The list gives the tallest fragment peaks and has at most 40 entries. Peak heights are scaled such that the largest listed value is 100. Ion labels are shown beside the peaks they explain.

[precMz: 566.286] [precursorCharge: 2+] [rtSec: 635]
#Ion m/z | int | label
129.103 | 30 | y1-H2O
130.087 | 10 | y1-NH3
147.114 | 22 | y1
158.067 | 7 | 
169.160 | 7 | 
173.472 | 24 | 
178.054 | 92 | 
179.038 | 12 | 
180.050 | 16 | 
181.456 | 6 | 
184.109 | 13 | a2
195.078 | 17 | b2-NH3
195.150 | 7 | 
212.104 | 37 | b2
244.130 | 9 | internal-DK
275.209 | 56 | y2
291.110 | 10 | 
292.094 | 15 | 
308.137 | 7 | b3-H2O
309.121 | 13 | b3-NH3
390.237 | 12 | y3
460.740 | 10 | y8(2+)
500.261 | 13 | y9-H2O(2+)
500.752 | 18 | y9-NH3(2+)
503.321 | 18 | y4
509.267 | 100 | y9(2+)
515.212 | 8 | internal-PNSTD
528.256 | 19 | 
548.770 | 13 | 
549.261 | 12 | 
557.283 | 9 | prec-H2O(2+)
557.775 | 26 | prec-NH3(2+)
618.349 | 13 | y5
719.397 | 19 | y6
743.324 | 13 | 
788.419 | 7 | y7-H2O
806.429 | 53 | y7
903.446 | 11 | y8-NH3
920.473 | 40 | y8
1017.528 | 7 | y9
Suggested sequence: NPNSTDIDKK
Confidence: secure
Modified residues: none | Monoisotopic mass: 1130.5568 Da | Explained intensity: 70% | Backbone bonds with an ion: 9 of 9 | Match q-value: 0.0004 | Precursor neutral mass: 1130.557 Da

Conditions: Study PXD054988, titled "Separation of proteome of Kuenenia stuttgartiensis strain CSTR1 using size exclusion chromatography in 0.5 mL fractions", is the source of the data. Species: Candidatus Kuenenia stuttgartensis. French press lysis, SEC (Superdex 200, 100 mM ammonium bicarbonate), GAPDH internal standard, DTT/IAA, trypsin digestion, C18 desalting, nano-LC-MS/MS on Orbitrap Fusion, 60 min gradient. Sample details: run type: fraction series; strain: CSTR1; material: cell extract; extract: size exclusion fraction F18 (0.5 mL); fraction: F18. The sample was digested using trypsin. Acquired on Orbitrap Fusion with HCD.